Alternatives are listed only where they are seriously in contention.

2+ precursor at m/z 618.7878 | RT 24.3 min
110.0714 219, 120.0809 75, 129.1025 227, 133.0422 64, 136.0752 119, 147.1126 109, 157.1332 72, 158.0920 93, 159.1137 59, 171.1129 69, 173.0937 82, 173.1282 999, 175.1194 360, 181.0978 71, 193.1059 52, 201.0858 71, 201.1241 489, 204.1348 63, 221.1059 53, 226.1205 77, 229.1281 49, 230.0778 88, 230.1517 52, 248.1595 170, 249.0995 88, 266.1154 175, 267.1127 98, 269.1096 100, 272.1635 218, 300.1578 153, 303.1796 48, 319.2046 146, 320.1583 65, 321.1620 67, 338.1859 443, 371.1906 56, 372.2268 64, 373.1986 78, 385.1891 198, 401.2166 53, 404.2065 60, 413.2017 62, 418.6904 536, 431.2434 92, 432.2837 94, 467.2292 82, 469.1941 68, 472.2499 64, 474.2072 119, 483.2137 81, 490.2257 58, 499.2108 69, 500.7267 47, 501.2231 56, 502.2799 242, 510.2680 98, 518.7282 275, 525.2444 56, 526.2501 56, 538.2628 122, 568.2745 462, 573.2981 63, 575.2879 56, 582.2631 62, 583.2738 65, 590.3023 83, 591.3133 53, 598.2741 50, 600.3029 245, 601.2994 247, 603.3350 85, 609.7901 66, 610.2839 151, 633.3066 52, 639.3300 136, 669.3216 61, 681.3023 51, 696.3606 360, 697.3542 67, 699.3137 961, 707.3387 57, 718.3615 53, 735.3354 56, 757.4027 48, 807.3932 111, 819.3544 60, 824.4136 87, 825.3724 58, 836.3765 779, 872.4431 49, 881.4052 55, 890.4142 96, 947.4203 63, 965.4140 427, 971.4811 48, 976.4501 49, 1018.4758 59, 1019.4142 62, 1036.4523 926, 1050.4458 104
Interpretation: SIAEHMTEYR (0.99)
Molecular formula: C52H81N15O18S | Precursor error: +0.5 ppm | Share of listed intensity explained: 58% | Backbone bonds with an ion: 8 of 9 | Neutral mass: 1235.561 Da | Order not fixed by the main ion series: S1-I2
Fragment matches:
a2 173.1282
y5 699.3137
y8 1036.4523
y6 836.3765
y6++ 418.6904
b2 201.1241
y4 568.2745
y2 338.1859
y7 965.4140
y1 175.1194
y8++ 518.7282
immonium H 110.0714
b3 272.1635
precursor-NH3++ 610.2839
b5 538.2628
immonium Y 136.0752
y7-H2O++ 474.2072
internal HM 269.1096
a5 510.2680
y1-NH3 158.0920
internal AE-CO 173.0937
y3 467.2292
y7++ 483.2137
internal AE 201.0858
y2-NH3 321.1620
precursor-H2O++ 609.7901
y7-H2O 947.4203
y8-NH3 1019.4142
y6-NH3 819.3544
y5-H2O 681.3023

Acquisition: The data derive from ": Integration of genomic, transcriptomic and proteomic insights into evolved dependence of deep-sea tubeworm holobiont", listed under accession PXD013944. Trophosome proteins extracted, separated by SDS-PAGE, in-gel trypsin digested; LC-MS/MS on LTQ Orbitrap; Mascot search against host and symbiont databases, emPAI quantitation. The protein sample was treated with trypsin for digestion. Mass spectrometer used: LTQ Orbitrap.